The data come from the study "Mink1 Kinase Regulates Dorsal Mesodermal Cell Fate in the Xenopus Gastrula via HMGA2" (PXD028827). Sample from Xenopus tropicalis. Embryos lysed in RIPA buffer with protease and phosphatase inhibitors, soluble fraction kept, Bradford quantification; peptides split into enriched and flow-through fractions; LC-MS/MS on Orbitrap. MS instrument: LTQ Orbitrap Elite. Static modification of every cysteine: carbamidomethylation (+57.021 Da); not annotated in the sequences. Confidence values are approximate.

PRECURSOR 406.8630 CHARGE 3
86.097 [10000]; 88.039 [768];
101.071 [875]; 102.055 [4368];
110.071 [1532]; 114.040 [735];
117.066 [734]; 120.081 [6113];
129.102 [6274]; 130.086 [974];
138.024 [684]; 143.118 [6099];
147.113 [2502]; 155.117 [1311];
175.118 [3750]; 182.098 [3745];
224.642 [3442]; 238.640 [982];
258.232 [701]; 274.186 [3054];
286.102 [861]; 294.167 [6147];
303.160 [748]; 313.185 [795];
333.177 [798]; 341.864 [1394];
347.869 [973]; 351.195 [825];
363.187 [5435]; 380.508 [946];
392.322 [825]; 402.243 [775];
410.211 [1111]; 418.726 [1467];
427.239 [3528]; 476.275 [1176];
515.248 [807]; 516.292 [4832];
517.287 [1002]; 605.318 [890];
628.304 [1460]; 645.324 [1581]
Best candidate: RHS[Phospho]LENQVR (prob. 99%)
PTMs: phosphorylation on S3; Chemical formula: C46H80N19O18P; Calculated monoisotopic mass: 1217.5666 Da; Error: +0.4 ppm; Matched intensity: 54%; Backbone bonds with an ion: 6 of 8
Peak assignments: 86.097 (Imm-L/I), 294.167 (b2), 363.187 (b3-98), 516.292 (y4), 102.055 (Imm-E), 175.118 (y1), 182.098 (b3-98(2+)), 274.186 (y2), 645.324 (y5), 110.071 (Imm-H), 628.304 (y5-17), 476.275 (b4-98), 517.287 (y4 13C), 238.640 (b4-98(2+)), 605.318 (b5-98), 101.071 (Imm-Q), 402.243 (y3), 303.160 (b5-98(2+))